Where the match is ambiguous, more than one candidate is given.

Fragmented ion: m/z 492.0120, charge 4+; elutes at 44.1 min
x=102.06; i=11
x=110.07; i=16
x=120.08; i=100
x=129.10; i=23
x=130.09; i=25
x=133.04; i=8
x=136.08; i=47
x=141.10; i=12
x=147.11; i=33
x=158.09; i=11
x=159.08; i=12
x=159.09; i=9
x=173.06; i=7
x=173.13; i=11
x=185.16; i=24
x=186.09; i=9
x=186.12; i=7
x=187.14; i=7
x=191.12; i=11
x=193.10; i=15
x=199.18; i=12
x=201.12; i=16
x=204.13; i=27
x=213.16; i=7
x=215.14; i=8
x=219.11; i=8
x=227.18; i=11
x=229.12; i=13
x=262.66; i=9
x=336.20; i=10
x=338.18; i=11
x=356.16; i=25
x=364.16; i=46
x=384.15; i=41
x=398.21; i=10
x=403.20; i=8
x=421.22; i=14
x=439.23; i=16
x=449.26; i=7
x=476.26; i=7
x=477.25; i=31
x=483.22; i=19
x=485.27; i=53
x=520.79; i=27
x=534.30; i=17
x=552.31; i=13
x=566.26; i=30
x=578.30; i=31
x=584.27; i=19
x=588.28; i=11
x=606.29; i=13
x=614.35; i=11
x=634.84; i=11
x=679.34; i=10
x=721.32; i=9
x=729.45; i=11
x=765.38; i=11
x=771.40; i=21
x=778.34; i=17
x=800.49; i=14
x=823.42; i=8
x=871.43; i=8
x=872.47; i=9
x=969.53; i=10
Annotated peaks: 110.07 H immonium, 120.08 F immonium, 129.10 y1-H2O, 130.09 y1-NH3, 136.08 Y immonium, 147.11 y1, 173.13 internal VT-CO, 187.14 internal TI-CO, 193.10 a1, 199.18 internal II-CO, 201.12 internal VT, 204.13 y3²⁺, 215.14 internal TI, 227.18 internal II, 229.12 internal ID, 356.16 a2, 384.15 b2, 476.26 y8-H2O²⁺, 483.22 b3, 485.27 y8²⁺, 520.79 y9²⁺, 566.26 b4-H2O, 578.30 y10²⁺, 584.27 b4, 634.84 y11²⁺, 679.34 b5-H2O, 872.47 y7, 969.53 y8
Match: [Carbamidomethyl]-YYVTIIDAPGHRDFIK (confidence 0.70) or none of these (confidence 0.30)

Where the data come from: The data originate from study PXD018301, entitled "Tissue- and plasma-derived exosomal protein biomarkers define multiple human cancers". The study's record names Homo sapiens and Mus musculus. Recorded for this sample: strain: 4T1 (breast cancer cell line); material: exosomes from cell culture supernatant; extract: sequential ultracentrifugation, tryptic digest. Digest: trypsin. Fragmentation by HCD.